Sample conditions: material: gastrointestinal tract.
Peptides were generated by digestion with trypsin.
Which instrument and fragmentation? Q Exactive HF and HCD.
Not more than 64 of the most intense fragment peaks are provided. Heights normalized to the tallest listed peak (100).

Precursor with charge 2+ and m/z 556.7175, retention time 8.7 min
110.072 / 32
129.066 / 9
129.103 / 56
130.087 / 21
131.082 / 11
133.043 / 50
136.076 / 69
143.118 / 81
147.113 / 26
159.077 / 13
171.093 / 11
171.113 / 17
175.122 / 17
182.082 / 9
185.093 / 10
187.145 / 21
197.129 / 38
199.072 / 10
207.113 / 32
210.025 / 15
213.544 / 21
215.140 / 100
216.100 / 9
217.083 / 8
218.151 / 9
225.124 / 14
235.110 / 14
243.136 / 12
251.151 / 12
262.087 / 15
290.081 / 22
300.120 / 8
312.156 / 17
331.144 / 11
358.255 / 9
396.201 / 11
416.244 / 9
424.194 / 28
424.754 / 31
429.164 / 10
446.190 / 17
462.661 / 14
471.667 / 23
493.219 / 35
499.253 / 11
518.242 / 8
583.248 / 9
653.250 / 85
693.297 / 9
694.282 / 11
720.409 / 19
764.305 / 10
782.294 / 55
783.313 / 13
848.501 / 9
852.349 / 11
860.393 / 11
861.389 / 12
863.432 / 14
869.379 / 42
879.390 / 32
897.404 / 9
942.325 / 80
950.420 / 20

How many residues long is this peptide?
The peptide has 9 residues.

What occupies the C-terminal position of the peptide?
R, that is, arginine.

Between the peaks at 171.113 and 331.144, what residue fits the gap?
The residue mass of cysteine (C) with carbamidomethylation is 160.031, which matches the gap of 160.031.

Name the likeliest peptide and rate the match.
GIC[+57.0215]EC[+57.0215]GTC[+57.0215]R - confident, 99%

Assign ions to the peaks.
133.043 C(cam) immonium
143.118 a2
171.113 b2
175.122 y1
331.144 b3
462.661 y7-H2O++
471.667 y7++
493.219 y4
653.250 y5
782.294 y6
942.325 y7

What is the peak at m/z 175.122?
m/z 175.122 is labelled y1, which refers to the last residue (R), charge 1+.

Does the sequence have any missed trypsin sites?
There are none.